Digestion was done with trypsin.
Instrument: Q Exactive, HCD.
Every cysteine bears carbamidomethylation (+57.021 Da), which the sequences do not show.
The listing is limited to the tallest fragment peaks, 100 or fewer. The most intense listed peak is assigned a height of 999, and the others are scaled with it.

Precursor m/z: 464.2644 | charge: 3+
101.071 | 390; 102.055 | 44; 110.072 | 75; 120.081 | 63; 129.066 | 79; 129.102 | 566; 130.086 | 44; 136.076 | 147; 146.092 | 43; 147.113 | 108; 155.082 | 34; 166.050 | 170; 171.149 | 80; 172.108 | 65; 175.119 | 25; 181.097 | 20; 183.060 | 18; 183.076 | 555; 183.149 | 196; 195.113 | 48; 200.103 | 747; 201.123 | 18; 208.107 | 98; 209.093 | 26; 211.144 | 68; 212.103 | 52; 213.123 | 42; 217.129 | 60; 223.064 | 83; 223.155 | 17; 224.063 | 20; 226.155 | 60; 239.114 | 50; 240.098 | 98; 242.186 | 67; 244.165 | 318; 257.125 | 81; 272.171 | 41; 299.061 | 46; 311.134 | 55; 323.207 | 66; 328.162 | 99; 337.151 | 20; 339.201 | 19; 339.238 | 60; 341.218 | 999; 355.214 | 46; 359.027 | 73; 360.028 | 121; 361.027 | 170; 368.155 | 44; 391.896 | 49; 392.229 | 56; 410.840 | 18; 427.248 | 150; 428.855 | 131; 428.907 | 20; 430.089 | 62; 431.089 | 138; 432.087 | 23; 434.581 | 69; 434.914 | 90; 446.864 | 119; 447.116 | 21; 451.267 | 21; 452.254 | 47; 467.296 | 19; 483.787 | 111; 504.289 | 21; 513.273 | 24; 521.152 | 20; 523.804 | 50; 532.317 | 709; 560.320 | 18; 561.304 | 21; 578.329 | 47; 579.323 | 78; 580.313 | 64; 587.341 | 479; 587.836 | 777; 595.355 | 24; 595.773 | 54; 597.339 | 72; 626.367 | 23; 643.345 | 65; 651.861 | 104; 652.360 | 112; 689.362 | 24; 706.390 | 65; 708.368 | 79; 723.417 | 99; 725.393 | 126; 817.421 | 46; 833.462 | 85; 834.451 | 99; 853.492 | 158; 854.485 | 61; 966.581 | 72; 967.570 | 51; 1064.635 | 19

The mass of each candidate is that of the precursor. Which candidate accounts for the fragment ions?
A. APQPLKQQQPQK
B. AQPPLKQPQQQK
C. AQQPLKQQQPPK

C = AQQPLKQQQPPK.

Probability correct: 0.99
Assignments: imm Q at 101.071, y1-H2O at 129.102, y1-NH3 at 130.086, y1 at 147.113, a2 at 172.108, b2-NH3 at 183.076, int(PL-CO) at 183.149, int(PP) at 195.113, b2 at 200.103, int(PL) at 211.144, y2-H2O at 226.155, int(LK) at 242.186, y2 at 244.165, int(QQ) at 257.125, b3-NH3 at 311.134, y3-H2O at 323.207, b3 at 328.162, int(QPL) at 339.201, int(PLK) at 339.238, y3 at 341.218, y9^3 at 355.214, y7^2 at 427.248, y4-H2O at 451.267, y4-NH3 at 452.254, int(QPLK) at 467.296, y8^2 at 483.787, y9-NH3^2 at 523.804, y9^2 at 532.317, y5-NH3 at 580.313, y10-NH3^2 at 587.836, int(PLKQQ) at 595.355, y5 at 597.339, y11-NH3^2 at 651.861, y11-NH3^2 M+1 at 652.360, y6-NH3 at 708.368, int(PLKQQQ) at 723.417, y6 at 725.393, y7 at 853.492, y8 at 966.581